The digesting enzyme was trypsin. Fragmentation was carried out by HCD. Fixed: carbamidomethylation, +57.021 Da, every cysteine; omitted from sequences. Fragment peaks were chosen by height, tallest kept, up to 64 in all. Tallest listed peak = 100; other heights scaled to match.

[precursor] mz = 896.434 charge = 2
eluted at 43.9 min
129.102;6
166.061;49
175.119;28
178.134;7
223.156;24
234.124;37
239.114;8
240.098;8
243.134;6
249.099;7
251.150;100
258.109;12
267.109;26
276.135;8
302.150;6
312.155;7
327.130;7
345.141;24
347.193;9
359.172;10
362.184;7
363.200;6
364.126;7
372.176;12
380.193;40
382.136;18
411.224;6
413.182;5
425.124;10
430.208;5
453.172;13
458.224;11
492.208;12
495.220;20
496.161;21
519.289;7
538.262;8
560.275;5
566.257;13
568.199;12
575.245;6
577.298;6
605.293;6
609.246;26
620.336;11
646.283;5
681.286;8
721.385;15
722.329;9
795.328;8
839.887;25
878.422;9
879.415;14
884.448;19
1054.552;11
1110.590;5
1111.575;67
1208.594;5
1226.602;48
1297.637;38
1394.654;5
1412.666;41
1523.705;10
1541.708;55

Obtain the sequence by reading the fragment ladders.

Precursor m/z 896.434, charge 2+, neutral mass 1790.853 Da.

y series from the C-terminal end, starting value H2O + H+ (19.018):
y1 175.119: +156.101 = R
y3 363.200: +188.081 = maybe G + M, or S + T; order not shown
y 519.289: +156.089 = maybe R, or G + V; order not shown
y 620.336: +101.047 = T
y 721.385: +101.049 = T
y 884.448: +163.063 = Y
y 1054.552: +170.104 = maybe A + V, or G + L/I; order not shown
y 1111.575: +57.023 = G
y 1226.602: +115.027 = a mass that would fit D
y 1297.637: +71.035 = A
y 1412.666: +115.029 = D
y 1541.708: +129.042 = E
Spacing between the final y ion and MH+: 250.15 = maybe H + L/I; order not shown

b-ion series, N-terminus onward, starting at 1.007 (a proton):
b2 251.150: +250.143 = maybe H + L/I; order not shown
b3 380.193: +129.043 = E
b4 495.220: +115.027 = D
b5 566.257: +71.037 = A
b6 681.286: +115.029 = a mass that would fit D
b 795.328: +114.042 = a mass that would fit N, or G + G

Joining the ladders at b 795.328 and y 1054.552: 57.01 = G
Joining the ladders at b 795.328 and y 884.448: 113.09 = L/I

From these steps alone: {250.143}EDA{115.029}GGLYTT{156.089}{188.081}R. I and L are not distinguished.

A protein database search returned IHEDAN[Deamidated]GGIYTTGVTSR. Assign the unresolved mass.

250.143 = IH (calculated 250.143)
115.029 = N[Deamidated] (calculated 115.027)
156.089 = GV (calculated 156.090)
188.081 = TS (calculated 188.080)
Whole peptide: calculated 1790.844 Da, measured 1790.853.

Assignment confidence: 99%
Assignments: 175.119 -> y1 +R, 363.200 -> y3 +TS, 519.289 -> y5 +GV, 620.336 -> y6 +T, 721.385 -> y7 +T, 884.448 -> y8 +Y, 1054.552 -> y10 +GI, 1111.575 -> y11 +G, 1226.602 -> y12 +N[Deamidated], 1297.637 -> y13 +A, 1412.666 -> y14 +D, 1541.708 -> y15 +E, 839.887 -> y16^2+ +H, 251.150 -> b2 +IH, 380.193 -> b3 +E, 495.220 -> b4 +D, 566.257 -> b5 +A, 681.286 -> b6 +N[Deamidated], 795.328 -> b8 +GG, 1208.594 -> y12-H2O, 605.293 -> y12-NH3^2+, 1394.654 -> y14-H2O, 1523.705 -> y15-H2O, 362.184 -> b3-H2O, 223.156 -> a2, 538.262 -> a5, 239.114 -> internal HE-CO, 249.099 -> internal HE-H2O, 267.109 -> internal HE, 364.126 -> internal HED-H2O, 382.136 -> internal HED, 453.172 -> internal HEDA